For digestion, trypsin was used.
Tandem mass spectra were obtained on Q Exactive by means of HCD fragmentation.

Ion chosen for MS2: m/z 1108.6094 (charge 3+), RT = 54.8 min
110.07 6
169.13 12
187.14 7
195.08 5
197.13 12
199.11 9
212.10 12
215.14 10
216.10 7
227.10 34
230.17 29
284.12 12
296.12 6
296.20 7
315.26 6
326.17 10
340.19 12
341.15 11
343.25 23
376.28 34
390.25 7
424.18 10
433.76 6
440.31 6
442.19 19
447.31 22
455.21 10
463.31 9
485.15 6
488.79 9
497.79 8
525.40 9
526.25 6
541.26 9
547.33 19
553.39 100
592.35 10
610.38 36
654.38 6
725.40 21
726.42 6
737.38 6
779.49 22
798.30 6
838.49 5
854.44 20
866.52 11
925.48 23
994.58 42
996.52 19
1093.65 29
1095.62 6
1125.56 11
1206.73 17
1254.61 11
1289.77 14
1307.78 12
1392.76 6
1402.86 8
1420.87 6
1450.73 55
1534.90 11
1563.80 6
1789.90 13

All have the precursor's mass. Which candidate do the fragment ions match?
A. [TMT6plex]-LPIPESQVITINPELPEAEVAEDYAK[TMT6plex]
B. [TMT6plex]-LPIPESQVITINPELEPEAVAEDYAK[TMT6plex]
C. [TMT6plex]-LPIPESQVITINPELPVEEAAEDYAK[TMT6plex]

C ([TMT6plex]-LPIPESQVITINPELPVEEAAEDYAK[TMT6plex]). Compare the matched b and y ions: 20 for A, 20 for B and 23 for C.

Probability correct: 99%
Peak labels: 376.28 [y1] | 447.31 [y2] | 610.38 [y3] | 725.40 [y4] | 854.44 [y5] | 925.48 [y6] | 996.52 [y7] | 1125.56 [y8] | 1254.61 [y9] | 1450.73 [y11] | 1563.80 [y12] | 1789.90 [y14] | 343.25 [b1] | 440.31 [b2] | 553.39 [b3] | 779.49 [b5] | 866.52 [b6] | 994.58 [b7] | 1093.65 [b8] | 1206.73 [b9] | 1307.78 [b10] | 1420.87 [b11] | 1534.90 [b12] | 1289.77 [b10-H2O] | 1402.86 [b11-H2O] | 315.26 [a1] | 525.40 [a3] | 169.13 [internal-PV-CO] | 187.14 [internal-IT-CO] | 197.13 [internal-PV] | 199.11 [internal-PE-CO] | 212.10 [internal-NP] | 215.14 [internal-IT] | 216.10 [internal-SQ] | 227.10 [internal-PE] | 326.17 [internal-PVE] | 340.19 [internal-IPE] | 341.15 [internal-NPE] | 442.19 [internal-PESQ] | 455.21 [internal-PVEE] | 526.25 [internal-PVEEA] | 541.26 [internal-PESQV] | 230.17 [tag ion]